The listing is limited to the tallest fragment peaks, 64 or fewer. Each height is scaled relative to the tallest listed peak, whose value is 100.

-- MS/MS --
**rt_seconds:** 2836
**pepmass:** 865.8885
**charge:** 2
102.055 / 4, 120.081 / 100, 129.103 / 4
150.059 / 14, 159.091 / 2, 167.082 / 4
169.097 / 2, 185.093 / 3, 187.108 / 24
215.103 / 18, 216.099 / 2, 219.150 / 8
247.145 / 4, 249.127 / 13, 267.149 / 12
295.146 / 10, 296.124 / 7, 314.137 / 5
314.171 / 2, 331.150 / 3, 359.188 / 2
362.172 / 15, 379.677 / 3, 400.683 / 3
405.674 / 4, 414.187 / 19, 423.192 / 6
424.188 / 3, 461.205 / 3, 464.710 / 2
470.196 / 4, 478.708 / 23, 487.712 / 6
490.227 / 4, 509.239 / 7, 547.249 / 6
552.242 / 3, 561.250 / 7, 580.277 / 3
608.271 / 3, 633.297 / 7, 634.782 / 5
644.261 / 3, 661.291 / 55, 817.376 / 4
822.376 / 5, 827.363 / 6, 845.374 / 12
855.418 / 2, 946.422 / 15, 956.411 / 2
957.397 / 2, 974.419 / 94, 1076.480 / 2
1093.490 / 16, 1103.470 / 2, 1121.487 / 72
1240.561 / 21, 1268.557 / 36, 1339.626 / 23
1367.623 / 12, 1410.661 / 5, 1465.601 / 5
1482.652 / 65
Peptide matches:
#1 RMAMGNPSEFFVDVM, confident
Mods: none
Formula: C75H115N19O22S3
Calculated monoisotopic mass: 1729.7626 Da
Precursor mass error: -0.1 ppm
Intensity explained: 94%
Cleavages seen: 12 of 14
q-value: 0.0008
Species: Homo sapiens
Termini: one end was not made by the enzyme
Residues the ladder does not order: R1-A3
Labelled peaks: imm F (120.081); b9 (974.419); b10 (1121.487); b13 (1482.652); b6 (661.291); b11 (1268.557); internal VD-CO (187.108); a12 (1339.626); b9-H2O²⁺ (478.708); a11 (1240.561); b8-H2O²⁺ (414.187); internal VD (215.103); a10 (1093.490); internal FVD (362.172); a9 (946.422); y1 (150.059); y2 (249.127); internal FF-CO (267.149); b12 (1367.623); b8 (845.374); internal FF (295.146); internal FV-CO (219.150); internal PSE-H2O (296.124); a6 (633.297); internal FFVD (509.239); b10²⁺ (561.250); b8-H2O (827.363); b5 (547.249); b9²⁺ (487.712); b8²⁺ (423.192); internal PSE (314.137); b11²⁺ (634.782); imm E (102.055); internal PS-H2O (167.082); b4 (490.227); internal FV (247.145); a8 (817.376); internal PSEFF (608.271); internal PS (185.093); b7²⁺ (379.677); internal PSEF (461.205); internal EFF (424.188); b6-NH3 (644.261); b10-H2O²⁺ (552.242); b10-H2O (1103.470); internal VDV (314.171); b3 (359.188); b9-NH3 (957.397); b9-H2O (956.411)

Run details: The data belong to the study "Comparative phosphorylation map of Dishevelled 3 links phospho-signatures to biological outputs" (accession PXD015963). Organism of origin: Homo sapiens. The sample: strain: HEK293T; material: cells, anti-FLAG immunoprecipitate (DVL3 gel band); genotype: FLAG-DVL3 overexpression; treatment: NEK2 co-expression; extract: unenriched digest. Peptides were generated by digestion with trypsin. Instrument and fragmentation method: LTQ Orbitrap Elite, HCD.